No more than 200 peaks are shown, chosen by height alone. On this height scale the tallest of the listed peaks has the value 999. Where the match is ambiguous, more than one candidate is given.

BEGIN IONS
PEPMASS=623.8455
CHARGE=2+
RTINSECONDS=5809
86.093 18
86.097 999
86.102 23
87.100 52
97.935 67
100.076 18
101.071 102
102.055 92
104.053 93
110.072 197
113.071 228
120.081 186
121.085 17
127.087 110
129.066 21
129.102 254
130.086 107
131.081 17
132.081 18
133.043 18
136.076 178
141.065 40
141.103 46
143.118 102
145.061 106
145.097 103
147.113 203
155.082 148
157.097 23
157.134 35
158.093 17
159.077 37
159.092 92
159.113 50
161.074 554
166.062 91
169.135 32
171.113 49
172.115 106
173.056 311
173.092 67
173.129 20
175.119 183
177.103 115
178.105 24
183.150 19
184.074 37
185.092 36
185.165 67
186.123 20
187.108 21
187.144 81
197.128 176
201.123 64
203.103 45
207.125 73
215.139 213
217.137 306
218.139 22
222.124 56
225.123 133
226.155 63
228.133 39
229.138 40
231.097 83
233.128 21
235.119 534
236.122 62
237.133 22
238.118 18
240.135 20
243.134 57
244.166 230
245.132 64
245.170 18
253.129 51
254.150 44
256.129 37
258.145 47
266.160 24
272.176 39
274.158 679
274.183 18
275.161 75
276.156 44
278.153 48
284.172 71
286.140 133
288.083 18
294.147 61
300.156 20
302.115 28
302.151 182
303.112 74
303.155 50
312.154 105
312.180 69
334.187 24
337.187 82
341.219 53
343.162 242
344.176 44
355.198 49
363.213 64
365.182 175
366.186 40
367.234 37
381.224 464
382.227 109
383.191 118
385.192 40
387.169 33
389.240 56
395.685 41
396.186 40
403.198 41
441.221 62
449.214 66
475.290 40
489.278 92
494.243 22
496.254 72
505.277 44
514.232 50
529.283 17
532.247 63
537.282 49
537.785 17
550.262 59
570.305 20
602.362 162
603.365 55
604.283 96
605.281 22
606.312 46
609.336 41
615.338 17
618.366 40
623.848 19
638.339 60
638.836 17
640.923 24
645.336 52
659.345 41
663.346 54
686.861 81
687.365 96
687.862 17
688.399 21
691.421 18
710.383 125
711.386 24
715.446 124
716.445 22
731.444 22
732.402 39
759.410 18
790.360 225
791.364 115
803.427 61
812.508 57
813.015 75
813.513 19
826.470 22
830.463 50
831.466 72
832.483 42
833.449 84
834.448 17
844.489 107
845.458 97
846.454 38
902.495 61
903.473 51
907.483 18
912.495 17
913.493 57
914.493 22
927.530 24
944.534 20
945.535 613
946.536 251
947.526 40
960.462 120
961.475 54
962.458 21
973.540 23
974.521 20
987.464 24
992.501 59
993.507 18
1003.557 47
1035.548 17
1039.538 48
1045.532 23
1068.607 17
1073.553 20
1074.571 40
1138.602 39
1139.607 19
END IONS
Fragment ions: Imm-L/I (86.097); a2 (274.158); y8 (945.535); a1 (161.074); y8 isotope (946.536); y1 (175.119); b2 (302.151); y5 (602.362); y6 (715.446); y7 (844.489); Imm-M (104.053); Imm-E (102.055); y4 (489.278); a2 isotope (275.161); b4 (532.247); y5 isotope (603.365); Imm-L/I isotope (87.100); b4-H2O (514.232); b2 isotope (303.155); b3 (403.198); b3-H2O (385.192); y8-H2O (927.530); y7-H2O (826.470); y6 isotope (716.445); parent 2+ (623.848); parent-NH3 2+ (615.338); y1-NH3 (158.093)
Peptide: (cam)-MITEIITNVR (low, 60%) or M(cam)ITEIITNVR (very low, 10%) or other (very low, 30%)
Precursor neutral mass: 1245.676 Da

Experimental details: Species of origin: Nematostella vectensis. Protein cleavage by trypsin. Instrument: Q Exactive; fragmentation: HCD.